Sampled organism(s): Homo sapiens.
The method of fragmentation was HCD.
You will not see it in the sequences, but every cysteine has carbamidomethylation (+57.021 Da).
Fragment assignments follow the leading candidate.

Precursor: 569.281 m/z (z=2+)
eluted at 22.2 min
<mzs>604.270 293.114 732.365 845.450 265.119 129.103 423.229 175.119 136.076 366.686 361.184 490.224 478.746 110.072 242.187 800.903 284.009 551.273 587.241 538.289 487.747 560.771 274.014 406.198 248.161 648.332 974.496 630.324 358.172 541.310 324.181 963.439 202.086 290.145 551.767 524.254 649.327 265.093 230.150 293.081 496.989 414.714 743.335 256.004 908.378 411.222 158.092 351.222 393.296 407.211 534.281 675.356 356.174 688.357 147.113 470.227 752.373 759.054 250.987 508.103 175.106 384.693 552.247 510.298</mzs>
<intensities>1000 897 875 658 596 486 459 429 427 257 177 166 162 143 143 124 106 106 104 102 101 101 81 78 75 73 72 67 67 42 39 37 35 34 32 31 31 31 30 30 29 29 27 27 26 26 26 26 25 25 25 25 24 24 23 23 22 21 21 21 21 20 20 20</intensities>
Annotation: 175.119 y1 +R, 290.145 y2 +D, 361.184 y3 +A, 490.224 y4 +E, 604.270 y5 +N, 732.365 y6 +K, 366.686 y6(2+), 845.450 y7 +I, 423.229 y7(2+), 974.496 y8 +E, 487.747 y8(2+), 293.114 b2 +YE, 406.198 b3 +I, 648.332 b5 +KN, 963.439 b8 +EAD, 158.092 y1-NH3, 587.241 y5-NH3, 358.172 y6-NH3(2+), 414.714 y7-NH3(2+), 478.746 y8-H2O(2+), 630.324 b5-H2O, 265.119 a2, 560.771 p-NH3(2+), 242.187 IK internal, 136.076 Y immonium
Best hit: YEIKNEADR (confident)
Mods: none | Formula: C48H76N14O18 | Calculated mass: 1136.5462 Da | Backbone bonds with an ion: 8 of 8 | Protein match: Actin-related protein 2/3 complex subunit 3 (ARPC3, O15145) | Residues: 58-66 | Taxon: Homo sapiens | Neutral mass: 1136.547 Da | Order not shown by the fragments: none